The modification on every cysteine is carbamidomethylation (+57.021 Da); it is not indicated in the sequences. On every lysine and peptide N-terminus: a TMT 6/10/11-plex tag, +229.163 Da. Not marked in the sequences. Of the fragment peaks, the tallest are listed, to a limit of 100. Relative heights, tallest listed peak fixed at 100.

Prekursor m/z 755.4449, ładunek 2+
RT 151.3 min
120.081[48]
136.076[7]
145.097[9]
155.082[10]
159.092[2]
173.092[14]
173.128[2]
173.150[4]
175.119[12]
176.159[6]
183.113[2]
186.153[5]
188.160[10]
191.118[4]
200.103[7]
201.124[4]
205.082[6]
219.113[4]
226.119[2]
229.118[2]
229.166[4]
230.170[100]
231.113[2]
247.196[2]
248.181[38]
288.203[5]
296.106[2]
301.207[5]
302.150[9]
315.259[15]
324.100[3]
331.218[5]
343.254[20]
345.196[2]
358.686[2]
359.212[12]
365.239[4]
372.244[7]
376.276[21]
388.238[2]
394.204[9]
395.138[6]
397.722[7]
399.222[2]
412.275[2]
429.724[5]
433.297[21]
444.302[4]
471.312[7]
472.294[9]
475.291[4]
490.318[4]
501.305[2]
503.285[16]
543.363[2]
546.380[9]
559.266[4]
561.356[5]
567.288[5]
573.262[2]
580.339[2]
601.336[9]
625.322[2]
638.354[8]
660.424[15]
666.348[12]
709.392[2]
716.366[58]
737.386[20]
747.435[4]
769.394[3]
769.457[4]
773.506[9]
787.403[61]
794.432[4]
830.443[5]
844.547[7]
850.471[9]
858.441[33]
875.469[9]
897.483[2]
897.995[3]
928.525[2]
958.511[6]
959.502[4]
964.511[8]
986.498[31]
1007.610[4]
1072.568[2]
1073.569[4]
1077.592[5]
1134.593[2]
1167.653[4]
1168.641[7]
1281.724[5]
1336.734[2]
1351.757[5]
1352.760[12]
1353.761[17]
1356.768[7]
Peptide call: ICYAINLGK
Match probability: 0.99
Formula: C63[13C]8H118N14[15N]2O17S
Calculated mass: 1508.8791 Da
Precursor mass error: -2.5 ppm
Matched intensity: 33%
Bonds covered: 8 of 8
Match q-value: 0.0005
From protein: DCC-interacting protein 13-beta (APPL2, Q8NEU8)
Residues: 605-613
Precursor neutral mass: 1508.875 Da
Residues whose order the peaks leave open: none
Fragment annotation: imm Y at 136.076, tag ion at 230.170, a1 at 315.259, b1 at 343.254, y1 at 376.276, int. CYA at 395.138, y2 at 433.297, a2 at 475.291, b2 at 503.285, y3 at 546.380, a3 at 638.354, y4 at 660.424, b3 at 666.348, a4 at 709.392, b4 at 737.386, y5 at 773.506, y6 at 844.547, b5 at 850.471, b6 at 964.511, y7 at 1007.610, b7 at 1077.592

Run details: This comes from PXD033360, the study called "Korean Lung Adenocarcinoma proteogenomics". The sample was prepared from Homo sapiens. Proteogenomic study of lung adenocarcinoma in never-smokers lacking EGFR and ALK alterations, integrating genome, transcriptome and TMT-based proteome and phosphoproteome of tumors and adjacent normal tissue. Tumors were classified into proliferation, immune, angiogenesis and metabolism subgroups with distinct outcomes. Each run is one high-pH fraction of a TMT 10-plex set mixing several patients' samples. Conditions of this sample: material: lung tissue; clinical group: never-smoker lung adenocarcinoma without EGFR or ALK alteration; extract: tryptic peptides, high-pH reversed-phase fraction, global proteome; fraction: 2. Protease for the digest: trypsin. Spectra were acquired by HCD fragmentation; the instrument was Q Exactive.